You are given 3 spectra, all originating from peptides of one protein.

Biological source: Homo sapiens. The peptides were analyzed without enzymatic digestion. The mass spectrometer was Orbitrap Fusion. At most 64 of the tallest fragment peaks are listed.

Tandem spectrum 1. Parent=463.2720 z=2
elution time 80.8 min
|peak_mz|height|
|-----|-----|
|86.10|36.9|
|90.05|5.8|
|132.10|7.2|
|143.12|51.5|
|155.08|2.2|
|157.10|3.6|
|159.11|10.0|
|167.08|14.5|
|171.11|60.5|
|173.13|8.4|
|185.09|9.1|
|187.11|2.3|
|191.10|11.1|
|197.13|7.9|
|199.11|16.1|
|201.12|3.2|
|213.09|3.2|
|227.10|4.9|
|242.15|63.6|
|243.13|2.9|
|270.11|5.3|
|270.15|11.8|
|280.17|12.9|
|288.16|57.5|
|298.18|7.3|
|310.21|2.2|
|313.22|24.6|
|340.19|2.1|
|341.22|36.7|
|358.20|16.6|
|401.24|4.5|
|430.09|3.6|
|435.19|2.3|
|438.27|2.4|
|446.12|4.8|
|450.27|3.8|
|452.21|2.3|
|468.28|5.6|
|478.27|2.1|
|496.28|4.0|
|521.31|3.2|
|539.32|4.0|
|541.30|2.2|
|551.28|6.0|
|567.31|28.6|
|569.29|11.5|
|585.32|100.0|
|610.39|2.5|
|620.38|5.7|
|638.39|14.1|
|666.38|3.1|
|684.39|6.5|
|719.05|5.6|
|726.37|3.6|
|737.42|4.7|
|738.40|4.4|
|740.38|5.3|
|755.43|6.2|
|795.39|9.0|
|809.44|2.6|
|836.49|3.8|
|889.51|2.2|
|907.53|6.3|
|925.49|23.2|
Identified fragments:
y1	90.05
y2	191.10
y3	288.16
y4	401.24
y6	585.32
y7	684.39
y8	755.43
b2	171.11
b3	242.15
b4	341.22
b5	438.27
b7	638.39
b9	836.49
y3-H2O	270.15
y6-H2O	567.31
y7-H2O	666.38
y8-H2O	737.42
b7-H2O	620.38
a2	143.12
a4	313.22
a7	610.39
int PS-CO	157.10
int PS-H2O	167.08
int SL-CO	173.13
int PS	185.09
int VP	197.13
int PT	199.11
int SL	201.12
int PSL-H2O	280.17
int PSL	298.18
int PSLPT	496.28
imm(L/I)	86.10
Sequence: GLAVPSLPTA [confident]

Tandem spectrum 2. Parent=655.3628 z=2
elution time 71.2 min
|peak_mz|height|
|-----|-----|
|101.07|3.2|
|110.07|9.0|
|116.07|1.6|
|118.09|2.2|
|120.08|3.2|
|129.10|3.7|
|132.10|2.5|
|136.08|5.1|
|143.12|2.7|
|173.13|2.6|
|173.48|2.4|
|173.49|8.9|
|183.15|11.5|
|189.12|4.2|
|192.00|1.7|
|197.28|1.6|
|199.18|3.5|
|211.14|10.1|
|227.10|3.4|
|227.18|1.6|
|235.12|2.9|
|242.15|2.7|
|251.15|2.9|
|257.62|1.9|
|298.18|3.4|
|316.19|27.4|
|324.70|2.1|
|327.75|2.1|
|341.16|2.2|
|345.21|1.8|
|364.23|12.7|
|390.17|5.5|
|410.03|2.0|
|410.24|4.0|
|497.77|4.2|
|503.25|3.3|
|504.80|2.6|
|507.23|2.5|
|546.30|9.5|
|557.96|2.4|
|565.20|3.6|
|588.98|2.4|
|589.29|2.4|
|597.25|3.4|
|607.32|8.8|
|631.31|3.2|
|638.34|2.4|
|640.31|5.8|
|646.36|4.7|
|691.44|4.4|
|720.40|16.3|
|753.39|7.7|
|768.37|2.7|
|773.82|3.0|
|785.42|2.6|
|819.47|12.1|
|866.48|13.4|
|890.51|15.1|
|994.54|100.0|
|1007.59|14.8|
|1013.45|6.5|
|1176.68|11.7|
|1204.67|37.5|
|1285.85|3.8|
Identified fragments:
y3	316.19
b2	227.18
b3	364.23
b6	753.39
b7	866.48
b8	994.54
b8++	497.77
b9++	546.30
b10	1204.67
y3-H2O	298.18
a2	199.18
a10	1176.68
prec-H2O++	646.36
int PL-CO	183.15
int PL	211.14
int PE	227.10
int HP	235.12
int LQ	242.15
int LH	251.15
int PEY	390.17
int PEYL	503.25
int PEYLQ	631.31
imm(Q)	101.07
imm(H)	110.07
imm(Y)	136.08
Sequence: LLHPEYLQPLS [confident]

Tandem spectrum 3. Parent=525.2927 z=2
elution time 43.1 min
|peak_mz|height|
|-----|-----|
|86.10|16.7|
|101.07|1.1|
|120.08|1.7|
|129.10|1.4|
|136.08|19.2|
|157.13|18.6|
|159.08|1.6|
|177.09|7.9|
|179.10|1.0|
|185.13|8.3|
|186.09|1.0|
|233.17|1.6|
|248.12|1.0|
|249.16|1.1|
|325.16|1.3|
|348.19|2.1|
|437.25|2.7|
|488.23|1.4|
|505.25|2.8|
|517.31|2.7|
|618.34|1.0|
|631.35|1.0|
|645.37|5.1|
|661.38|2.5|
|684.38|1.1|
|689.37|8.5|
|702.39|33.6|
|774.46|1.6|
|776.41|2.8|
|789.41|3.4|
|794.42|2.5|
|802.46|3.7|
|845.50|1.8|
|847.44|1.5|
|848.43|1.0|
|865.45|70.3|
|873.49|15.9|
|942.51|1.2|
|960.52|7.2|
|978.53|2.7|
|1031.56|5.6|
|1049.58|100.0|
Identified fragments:
y2	177.09
y3	248.12
y5	517.31
y6	645.37
y7	702.39
y8	865.45
y9	978.53
b2	185.13
b3	348.19
b6	689.37
b7	802.46
b8	873.49
b8++	437.25
b9	960.52
y2-H2O	159.08
y7-H2O	684.38
y8-H2O	847.44
y8-NH3	848.43
b9-H2O	942.51
a2	157.13
a6	661.38
a7	774.46
a8	845.50
prec	1049.58
int GQ	186.09
int YGQR	505.25
imm(L/I)	86.10
imm(Q)	101.07
imm(Y)	136.08
Sequence: ALYGQRLASA [confident]

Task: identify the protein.
Zinc finger protein 703 (ZNF703, Q9H7S9).

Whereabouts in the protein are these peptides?
LLHPEYLQPLS (63-73), GLAVPSLPTA (558-567), ALYGQRLASA (575-584).

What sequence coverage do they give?
31 of 590 amino acid residues (5%).